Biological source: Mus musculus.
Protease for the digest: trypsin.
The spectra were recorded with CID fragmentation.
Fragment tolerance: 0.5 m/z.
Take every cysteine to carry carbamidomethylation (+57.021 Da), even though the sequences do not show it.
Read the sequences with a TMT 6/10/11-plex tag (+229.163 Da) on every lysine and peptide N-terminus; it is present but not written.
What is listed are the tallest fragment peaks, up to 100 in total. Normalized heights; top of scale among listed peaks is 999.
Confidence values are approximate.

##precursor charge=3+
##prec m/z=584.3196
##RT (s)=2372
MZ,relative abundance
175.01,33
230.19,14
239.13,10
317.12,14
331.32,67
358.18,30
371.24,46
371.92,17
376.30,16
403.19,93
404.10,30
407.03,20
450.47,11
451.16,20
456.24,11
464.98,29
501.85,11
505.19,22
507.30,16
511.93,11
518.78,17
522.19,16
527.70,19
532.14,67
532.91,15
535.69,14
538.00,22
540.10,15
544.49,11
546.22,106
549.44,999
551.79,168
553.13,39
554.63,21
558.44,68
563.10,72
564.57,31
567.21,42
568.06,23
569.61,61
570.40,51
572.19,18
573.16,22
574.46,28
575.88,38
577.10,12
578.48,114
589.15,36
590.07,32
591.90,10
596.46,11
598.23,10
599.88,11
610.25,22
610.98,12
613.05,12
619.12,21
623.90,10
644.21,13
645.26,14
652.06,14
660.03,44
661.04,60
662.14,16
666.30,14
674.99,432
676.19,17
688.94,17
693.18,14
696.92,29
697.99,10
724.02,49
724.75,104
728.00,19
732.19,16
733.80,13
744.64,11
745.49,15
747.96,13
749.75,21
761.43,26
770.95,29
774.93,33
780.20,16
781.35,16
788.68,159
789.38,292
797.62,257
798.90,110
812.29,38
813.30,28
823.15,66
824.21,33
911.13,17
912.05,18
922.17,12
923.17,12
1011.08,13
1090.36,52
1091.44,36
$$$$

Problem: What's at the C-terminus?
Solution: Residue: arginine (R).

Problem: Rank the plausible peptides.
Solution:
- QFRPAVYAGEVER: 99%

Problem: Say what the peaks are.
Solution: 674.99 b10++, 789.38 b12++, 578.48 prec-H2O+++, 546.22 b7++ or y10++, 724.75 b11++, 403.19 y3, 532.14 y4, 823.15 y7, 1090.36 y10, 660.03 y6, 812.29 b5-NH3, 589.15 y5, 824.21 y7 iso1, 175.01 y1, 358.18 b1, 404.10 y3 iso1, 505.19 b2, 610.25 b9++